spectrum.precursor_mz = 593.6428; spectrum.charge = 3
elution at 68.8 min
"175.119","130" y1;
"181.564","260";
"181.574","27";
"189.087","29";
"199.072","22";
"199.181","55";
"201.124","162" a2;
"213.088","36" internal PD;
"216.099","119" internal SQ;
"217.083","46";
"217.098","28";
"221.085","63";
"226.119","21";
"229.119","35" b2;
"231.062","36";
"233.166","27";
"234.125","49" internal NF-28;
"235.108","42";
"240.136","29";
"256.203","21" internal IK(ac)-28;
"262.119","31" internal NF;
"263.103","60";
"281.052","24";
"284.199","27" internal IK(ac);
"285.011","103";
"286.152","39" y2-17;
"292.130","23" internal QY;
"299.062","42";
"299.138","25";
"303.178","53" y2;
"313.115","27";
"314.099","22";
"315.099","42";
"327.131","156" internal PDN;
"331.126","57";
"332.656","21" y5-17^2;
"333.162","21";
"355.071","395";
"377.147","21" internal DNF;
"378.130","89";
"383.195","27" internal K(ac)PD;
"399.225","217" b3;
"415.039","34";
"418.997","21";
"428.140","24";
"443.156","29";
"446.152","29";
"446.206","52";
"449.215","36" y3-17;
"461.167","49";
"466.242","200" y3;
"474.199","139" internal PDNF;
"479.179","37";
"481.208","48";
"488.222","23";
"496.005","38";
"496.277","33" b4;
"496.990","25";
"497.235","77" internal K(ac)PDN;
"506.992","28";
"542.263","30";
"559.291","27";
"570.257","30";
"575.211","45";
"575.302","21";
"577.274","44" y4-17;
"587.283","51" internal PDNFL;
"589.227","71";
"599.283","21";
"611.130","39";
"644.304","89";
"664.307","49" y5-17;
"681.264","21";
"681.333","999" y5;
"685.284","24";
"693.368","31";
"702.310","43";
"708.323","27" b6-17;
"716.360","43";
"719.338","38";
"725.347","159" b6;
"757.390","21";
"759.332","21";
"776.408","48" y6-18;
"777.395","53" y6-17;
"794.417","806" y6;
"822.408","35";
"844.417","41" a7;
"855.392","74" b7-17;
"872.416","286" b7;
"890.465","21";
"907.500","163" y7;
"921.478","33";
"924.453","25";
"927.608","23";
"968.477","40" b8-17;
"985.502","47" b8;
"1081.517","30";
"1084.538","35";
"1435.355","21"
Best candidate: DIK(ac)PDNFLISQYQR
ID confidence: 98%
Theoretical neutral mass: 1777.8999 Da; Bonds covered: 10 of 13; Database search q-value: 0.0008; From protein: Casein kinase I homolog 3 (YCK3, P39962); Precursor neutral mass: 1777.907 Da

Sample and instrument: This sample is of Saccharomyces cerevisiae origin. Proteins were subjected to digestion with trypsin. Spectra were acquired by HCD fragmentation; the instrument was Orbitrap Eclipse.